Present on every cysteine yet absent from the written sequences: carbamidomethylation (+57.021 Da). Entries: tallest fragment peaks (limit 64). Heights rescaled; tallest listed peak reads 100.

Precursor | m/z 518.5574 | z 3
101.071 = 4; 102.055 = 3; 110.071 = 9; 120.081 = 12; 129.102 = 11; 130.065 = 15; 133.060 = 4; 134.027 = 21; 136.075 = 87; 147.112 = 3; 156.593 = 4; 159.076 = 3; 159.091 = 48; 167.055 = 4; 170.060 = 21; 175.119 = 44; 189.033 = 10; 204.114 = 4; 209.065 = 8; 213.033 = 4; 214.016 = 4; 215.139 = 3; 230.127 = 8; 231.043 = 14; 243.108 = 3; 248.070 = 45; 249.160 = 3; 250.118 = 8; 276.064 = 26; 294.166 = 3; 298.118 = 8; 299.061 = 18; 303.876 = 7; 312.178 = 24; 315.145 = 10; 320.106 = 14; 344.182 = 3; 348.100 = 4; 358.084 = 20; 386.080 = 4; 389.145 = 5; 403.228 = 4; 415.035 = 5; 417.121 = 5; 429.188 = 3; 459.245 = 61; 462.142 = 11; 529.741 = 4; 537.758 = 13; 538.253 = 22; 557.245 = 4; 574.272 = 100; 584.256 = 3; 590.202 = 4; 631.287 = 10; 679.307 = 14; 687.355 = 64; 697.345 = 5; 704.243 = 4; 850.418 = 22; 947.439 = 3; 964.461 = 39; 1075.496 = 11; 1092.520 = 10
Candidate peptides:
1. N[+0.9840]CWQNYLDFHR, 0.99
Chemical formula: C69H92N20O20S
Intensity explained: 73%
Bond coverage: 9 of 10
Species: Homo sapiens
Neutral mass: 1552.650 Da
Order not fixed by the main ion series: N1-C2
Peak assignments: immonium Q = 101.071, immonium H = 110.071, immonium F = 120.081, immonium Y = 136.075, y2++ = 156.593, immonium W = 159.091, y1 = 175.119, y3++ = 230.127, int. QN = 243.108, a2 = 248.070, b2 = 276.064, y2-H2O = 294.166, y2 = 312.178, int. WQ = 315.145, y5++ = 344.182, int. WQN = 429.188, y3 = 459.245, b3 = 462.142, y8-H2O++ = 537.758, y8-NH3++ = 538.253, y4-NH3 = 557.245, y4 = 574.272, b4 = 590.202, y9-NH3++ = 631.287, y5 = 687.355, b5 = 704.243, y6 = 850.418, y7-NH3 = 947.439, y7 = 964.461, y8-NH3 = 1075.496, y8 = 1092.520

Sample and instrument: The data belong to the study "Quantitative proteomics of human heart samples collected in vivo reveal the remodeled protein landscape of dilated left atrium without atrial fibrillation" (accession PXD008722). Species of origin: Homo sapiens. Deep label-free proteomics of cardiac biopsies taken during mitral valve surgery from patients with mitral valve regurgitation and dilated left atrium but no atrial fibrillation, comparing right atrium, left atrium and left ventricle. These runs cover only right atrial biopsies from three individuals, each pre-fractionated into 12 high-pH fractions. Experimental condition: material: right atrium biopsy; clinical group: mitral valve regurgitation; fraction: 11. For digestion, trypsin was used. Setup: Q Exactive, HCD.